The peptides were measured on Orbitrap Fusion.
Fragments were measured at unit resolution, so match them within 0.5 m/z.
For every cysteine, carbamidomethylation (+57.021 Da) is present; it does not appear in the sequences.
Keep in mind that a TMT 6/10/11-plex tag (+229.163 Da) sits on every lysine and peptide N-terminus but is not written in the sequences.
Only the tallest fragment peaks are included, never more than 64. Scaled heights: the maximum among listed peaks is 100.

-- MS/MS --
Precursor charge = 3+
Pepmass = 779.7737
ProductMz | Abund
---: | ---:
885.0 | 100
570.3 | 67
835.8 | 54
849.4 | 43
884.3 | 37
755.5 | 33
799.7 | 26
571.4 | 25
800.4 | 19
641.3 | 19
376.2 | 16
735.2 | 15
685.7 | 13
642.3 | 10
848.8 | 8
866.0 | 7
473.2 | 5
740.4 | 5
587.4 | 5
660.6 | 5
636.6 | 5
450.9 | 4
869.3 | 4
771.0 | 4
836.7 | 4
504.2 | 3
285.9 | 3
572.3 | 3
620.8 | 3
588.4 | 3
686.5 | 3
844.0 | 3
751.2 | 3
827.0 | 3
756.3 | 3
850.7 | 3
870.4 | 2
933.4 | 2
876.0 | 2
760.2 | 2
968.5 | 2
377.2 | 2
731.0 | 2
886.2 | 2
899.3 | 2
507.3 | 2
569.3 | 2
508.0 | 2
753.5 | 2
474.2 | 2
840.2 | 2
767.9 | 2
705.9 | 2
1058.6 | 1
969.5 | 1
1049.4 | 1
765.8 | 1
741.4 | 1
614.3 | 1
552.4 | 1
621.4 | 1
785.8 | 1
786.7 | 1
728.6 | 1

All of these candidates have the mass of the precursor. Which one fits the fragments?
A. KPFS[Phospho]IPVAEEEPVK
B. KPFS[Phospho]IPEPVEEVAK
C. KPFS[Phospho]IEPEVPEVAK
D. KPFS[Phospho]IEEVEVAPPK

Chosen: D (KPFS[Phospho]IEEVEVAPPK).

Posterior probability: 99%
Peak annotations:
b11^2+ 885.0
y3 570.3
b11-H3PO4^2+ 835.8
b10^2+ 849.4
b9^2+ or b10-H3PO4^2+ 799.7
y3 isotope 571.4
y4 641.3
y1 376.2
b8^2+ 735.2
b8-H3PO4^2+ or b7^2+ 685.7
y4 isotope 642.3
y2 473.2
y5 740.4
b1 587.4
b4-H3PO4^2+ 450.9
y6 869.3
b6^2+ 620.8
y13-H3PO4^2+ 827.0
y6 isotope 870.4
y7 968.5
y1 isotope 377.2
y2 isotope 474.2
y7 isotope 969.5
y5 isotope 741.4